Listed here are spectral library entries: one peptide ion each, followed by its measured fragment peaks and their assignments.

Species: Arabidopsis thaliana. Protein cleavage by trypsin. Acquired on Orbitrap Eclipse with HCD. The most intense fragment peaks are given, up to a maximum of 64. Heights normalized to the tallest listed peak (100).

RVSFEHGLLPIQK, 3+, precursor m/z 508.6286
```text
[101.070,13] [immonium Q]
[110.071,36] [immonium H]
[120.080,53] [b2-NH3++]
[129.102,28] [y1-H2O]
[130.085,16] [y1-NH3]
[147.112,19] [y1]
[157.133,23]
[169.133,8]
[173.127,11]
[175.118,14]
[183.149,18] [int. LP-CO]
[185.128,17]
[188.143,7]
[191.117,10]
[211.144,10] [int. LP]
[217.137,6]
[237.860,5]
[240.135,6]
[243.144,23]
[254.982,5]
[257.160,15] [y2-H2O]
[258.144,21] [y2-NH3]
[275.173,18] [y2]
[289.162,7]
[302.116,8]
[303.115,5]
[303.169,6]
[307.201,5]
[339.204,10] [int. PIQ]
[343.258,5]
[348.155,7]
[378.693,36] [b6++]
[387.199,12]
[388.228,11]
[407.203,63] [b7++]
[427.007,5]
[438.149,6]
[440.736,5]
[449.747,28]
[453.280,9] [y8++]
[463.745,69] [b8++]
[468.268,8]
[485.287,78]
[486.283,24]
[490.279,9] [b4]
[502.953,12] [precursor-NH3+++]
[506.289,9]
[511.280,7] [b9-H2O++]
[520.287,100] [b9++]
[568.815,9] [b10++]
[569.315,10] [b10++ isotope]
[591.320,8] [a5]
[598.395,9] [y5]
[611.356,8]
[615.309,39]
[619.319,52] [b5]
[625.347,10] [b11++]
[686.346,35]
[689.369,13]
[768.495,14] [y7]
[776.406,19]
[833.416,43]
[1011.564,6]
[1039.562,23] [b9]
```
Confidence: 99%

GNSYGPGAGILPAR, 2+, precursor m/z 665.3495
```text
[102.720,3]
[103.482,3]
[106.767,3]
[107.754,4]
[120.080,23]
[129.102,7]
[136.075,22] [immonium Y]
[155.045,6] [b2-NH3]
[155.081,5] [int. GP]
[172.071,19] [b2]
[173.127,8]
[175.118,23] [y1]
[175.277,5]
[201.122,7]
[214.085,8]
[223.107,6]
[226.119,6] [int. PGA]
[228.097,6]
[229.128,6] [y2-NH3]
[241.093,18] [b3-H2O]
[259.103,22] [b3]
[283.142,18] [int. GPGA]
[326.182,6] [y3-NH3]
[343.208,47] [y3]
[358.150,7]
[358.313,7]
[359.138,6]
[377.148,10]
[426.257,34] [y9++]
[453.244,6]
[454.769,13] [y10++]
[456.292,19] [y4]
[479.199,7]
[485.282,20]
[532.622,5]
[569.377,8] [y5]
[626.398,47] [y6]
[627.302,7]
[656.859,6]
[689.372,13]
[697.427,14] [y7]
[754.453,15] [y8]
[761.378,12]
[776.403,22]
[847.440,12]
[851.508,83] [y9]
[908.529,100] [y10]
[918.449,9]
[1071.589,11] [y11]
[1072.576,6]
[1129.520,10]
[1158.654,7]
```
Confidence: 99%

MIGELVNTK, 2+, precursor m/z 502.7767
```text
[86.096,28] [immonium L/I]
[104.052,22] [immonium M]
[109.149,4]
[117.168,4]
[120.080,9]
[129.066,6]
[129.102,10] [y1-H2O]
[145.314,4]
[147.112,7] [y1]
[172.115,27]
[175.119,5]
[213.154,4]
[216.098,6] [int. NT]
[217.136,100] [a2]
[218.401,4]
[245.131,9] [b2]
[248.160,8] [y2]
[299.135,5]
[300.155,10] [int. IGE]
[323.480,4]
[362.203,15] [y3]
[394.199,6]
[461.272,7] [y4]
[485.276,6]
[574.355,12] [y5]
[575.344,19]
[584.355,5]
[592.269,5]
[657.500,5]
[688.429,7]
[698.577,4]
[742.413,5] [y7-H2O]
[744.393,4]
[760.418,69] [y7]
[873.512,7] [y8]
[919.473,4]
```
Confidence: 99%